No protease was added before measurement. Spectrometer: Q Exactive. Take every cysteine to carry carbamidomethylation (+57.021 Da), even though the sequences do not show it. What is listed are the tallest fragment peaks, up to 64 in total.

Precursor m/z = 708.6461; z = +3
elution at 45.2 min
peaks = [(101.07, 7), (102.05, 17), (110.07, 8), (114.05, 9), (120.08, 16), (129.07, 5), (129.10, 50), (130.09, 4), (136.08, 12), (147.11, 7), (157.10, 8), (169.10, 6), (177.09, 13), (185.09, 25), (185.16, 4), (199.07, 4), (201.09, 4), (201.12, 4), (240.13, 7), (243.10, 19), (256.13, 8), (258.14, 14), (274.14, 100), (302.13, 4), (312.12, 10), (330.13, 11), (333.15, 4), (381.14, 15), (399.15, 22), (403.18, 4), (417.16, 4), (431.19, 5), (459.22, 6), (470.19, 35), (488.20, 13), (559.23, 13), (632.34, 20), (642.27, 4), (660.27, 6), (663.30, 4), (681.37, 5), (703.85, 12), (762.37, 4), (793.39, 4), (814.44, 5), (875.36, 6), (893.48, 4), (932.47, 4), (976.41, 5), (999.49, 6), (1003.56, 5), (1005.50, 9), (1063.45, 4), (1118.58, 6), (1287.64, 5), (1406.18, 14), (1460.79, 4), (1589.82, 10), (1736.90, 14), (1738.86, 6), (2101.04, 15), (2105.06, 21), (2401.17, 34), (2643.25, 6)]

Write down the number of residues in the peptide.
23 residues long.

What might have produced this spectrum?
[Acetyl]-AESSAATQSPSVSSSSSGAEPSA (99%)

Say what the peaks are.
177.09 [y2]; 274.14 [y3]; 403.18 [y4]; 114.05 [b1]; 243.10 [b2]; 330.13 [b3]; 417.16 [b4]; 488.20 [b5]; 559.23 [b6]; 875.36 [b9]; 256.13 [y3-H2O]; 312.12 [b3-H2O]; 399.15 [b4-H2O]; 470.19 [b5-H2O]; 642.27 [b7-H2O]; 302.13 [a3]; 102.05 [E immonium]

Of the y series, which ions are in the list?
y2, y3 and y4.

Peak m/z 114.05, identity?
The ion b1 gives the peak at m/z 114.05; it corresponds to the first residue (A), charge 1+.